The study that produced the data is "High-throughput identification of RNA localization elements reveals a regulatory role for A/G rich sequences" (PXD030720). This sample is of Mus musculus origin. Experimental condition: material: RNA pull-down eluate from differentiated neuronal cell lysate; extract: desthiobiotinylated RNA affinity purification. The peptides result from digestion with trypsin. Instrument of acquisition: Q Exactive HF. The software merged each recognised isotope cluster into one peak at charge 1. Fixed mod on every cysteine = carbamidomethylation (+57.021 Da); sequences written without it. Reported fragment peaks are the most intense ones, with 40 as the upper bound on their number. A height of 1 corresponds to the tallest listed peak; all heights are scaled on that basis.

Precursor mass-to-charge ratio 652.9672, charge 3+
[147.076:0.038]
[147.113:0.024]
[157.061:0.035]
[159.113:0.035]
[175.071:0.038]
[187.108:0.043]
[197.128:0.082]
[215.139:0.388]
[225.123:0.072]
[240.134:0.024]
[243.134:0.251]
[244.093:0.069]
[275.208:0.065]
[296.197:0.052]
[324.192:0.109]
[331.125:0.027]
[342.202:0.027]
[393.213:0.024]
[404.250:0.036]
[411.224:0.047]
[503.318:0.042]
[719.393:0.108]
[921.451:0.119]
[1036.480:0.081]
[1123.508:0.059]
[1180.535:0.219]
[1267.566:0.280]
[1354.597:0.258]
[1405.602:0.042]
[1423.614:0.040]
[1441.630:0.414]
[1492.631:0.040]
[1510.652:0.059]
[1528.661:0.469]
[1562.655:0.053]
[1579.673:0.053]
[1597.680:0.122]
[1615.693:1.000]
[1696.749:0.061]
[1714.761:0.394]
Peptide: ELVSSSSSGSDSDSEVEKK
Confidence: 99%
Calculated mass: 1955.8807 Da
Mass error: -0.5 ppm
Intensity explained: 91%
Cleavages seen: 15 of 18
Protein match: Activated RNA polymerase II transcriptional coactivator p15 (Sub1, P11031)
Protein positions: 6-24
Taxon: Mus musculus
Measured neutral mass: 1955.880 Da
Assignments: 147.113 = y1+ | 275.208 = y2+ | 404.250 = y3+ | 503.318 = y4+ | 719.393 = y6+ | 921.451 = y8+ | 1036.480 = y9+ | 1123.508 = y10+ | 1180.535 = y11+ | 1267.566 = y12+ | 1354.597 = y13+ | 1441.630 = y14+ | 1528.661 = y15+ | 1615.693 = y16+ | 1714.761 = y17+ | 243.134 = b2+ | 342.202 = b3+ | 1423.614 = y14-H2O+ | 1510.652 = y15-H2O+ | 1597.680 = y16-H2O+ | 1696.749 = y17-H2O+ | 225.123 = b2-H2O+ | 324.192 = b3-H2O+ | 411.224 = b4-H2O+ | 215.139 = a2+ | 147.076 = int(SS-CO) | 157.061 = int(SS-H2O) | 159.113 = int(VS-CO) | 175.071 = int(SS) | 187.108 = int(VS)